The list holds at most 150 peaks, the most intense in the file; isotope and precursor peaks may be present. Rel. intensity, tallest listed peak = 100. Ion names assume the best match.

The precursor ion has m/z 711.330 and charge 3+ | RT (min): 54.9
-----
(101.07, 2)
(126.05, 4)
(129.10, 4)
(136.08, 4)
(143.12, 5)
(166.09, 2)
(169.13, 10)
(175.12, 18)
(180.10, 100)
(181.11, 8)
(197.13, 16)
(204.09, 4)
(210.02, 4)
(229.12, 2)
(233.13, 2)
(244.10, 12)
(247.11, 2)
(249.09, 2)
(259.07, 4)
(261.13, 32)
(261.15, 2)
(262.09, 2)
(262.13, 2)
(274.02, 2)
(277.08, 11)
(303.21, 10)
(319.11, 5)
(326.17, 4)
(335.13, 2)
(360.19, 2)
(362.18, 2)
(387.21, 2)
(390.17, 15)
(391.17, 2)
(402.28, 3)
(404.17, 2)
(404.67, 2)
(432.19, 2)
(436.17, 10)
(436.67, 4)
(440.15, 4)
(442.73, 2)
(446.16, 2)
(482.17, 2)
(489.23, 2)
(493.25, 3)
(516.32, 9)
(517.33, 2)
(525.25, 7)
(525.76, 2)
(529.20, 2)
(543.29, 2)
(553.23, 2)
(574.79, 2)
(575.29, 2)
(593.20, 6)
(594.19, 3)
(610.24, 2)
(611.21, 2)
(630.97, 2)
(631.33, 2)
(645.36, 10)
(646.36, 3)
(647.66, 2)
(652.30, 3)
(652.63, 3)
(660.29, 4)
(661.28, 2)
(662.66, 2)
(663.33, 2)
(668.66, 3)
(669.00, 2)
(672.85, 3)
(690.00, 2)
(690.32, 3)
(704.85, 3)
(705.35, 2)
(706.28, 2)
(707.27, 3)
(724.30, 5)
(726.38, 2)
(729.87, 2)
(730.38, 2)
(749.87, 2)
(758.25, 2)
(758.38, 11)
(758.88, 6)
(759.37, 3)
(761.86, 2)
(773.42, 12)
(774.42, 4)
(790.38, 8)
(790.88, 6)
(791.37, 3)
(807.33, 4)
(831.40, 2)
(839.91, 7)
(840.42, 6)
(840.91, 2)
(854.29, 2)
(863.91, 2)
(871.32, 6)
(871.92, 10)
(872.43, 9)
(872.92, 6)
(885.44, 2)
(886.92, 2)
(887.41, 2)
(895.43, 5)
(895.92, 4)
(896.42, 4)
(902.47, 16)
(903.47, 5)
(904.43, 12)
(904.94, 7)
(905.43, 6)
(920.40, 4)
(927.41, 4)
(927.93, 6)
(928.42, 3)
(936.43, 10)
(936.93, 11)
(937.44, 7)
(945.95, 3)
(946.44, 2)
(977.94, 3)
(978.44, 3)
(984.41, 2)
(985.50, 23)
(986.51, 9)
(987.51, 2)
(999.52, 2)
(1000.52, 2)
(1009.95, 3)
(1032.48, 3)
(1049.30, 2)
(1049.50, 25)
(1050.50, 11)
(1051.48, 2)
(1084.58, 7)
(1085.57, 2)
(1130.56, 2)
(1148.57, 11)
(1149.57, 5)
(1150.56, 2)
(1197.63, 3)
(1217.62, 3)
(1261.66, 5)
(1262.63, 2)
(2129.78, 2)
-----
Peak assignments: y1 = 175.12; y2 = 303.21; y3 = 402.28; y4 = 516.32; y5 = 645.36; y6 = 773.42; y6^2 = 387.21; y7 = 902.47; y8 = 1049.50; y8^2 = 525.25; y9 = 1148.57; y9^2 = 574.79; y10 = 1261.66; y10^2 = 631.33; y14^2 = 863.91; y16^2 = 1009.95; b7 = 871.32; b8 = 984.41; y7-NH3 = 885.44; y7-H2O^2 = 442.73; y8-CH4SO = 985.50; y8-NH3 = 1032.48; y8-CH4SO^2 = 493.25; y9-H2O = 1130.56; precursor-CH4SO^3 = 690.00; internal-YGN = 335.13; internal-LVM(+15.99) = 360.19; internal-LVM(+15.99)E = 489.23; imm(Q) = 101.07; imm(Y) = 136.08; y4+i = 517.33; y8^2+i = 525.76; y9^2+i = 575.29; y5+i = 646.36; y6+i = 774.42; y7+i = 903.47; y8-CH4SO+i = 986.51; y8-CH4SO+2i = 987.51; y8+i = 1050.50; y9+i = 1149.57
Hits:
1. LM(+31.99)EYGNMLVM(+15.99)EQENVKR	good
Modifications: dioxidation on M2 and oxidation on M10 | Chemical formula: C88H146N24O31S3 | Theoretical neutral mass: 2130.9748 Da | Neutral mass: 2130.968 Da | Order not fixed by the main ion series: M2-E3, Y4-M7

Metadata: Organisms in this study: Physcomitrium patens and Arabidopsis thaliana. Peptides were produced with trypsin as the protease. Data acquired on Q Exactive.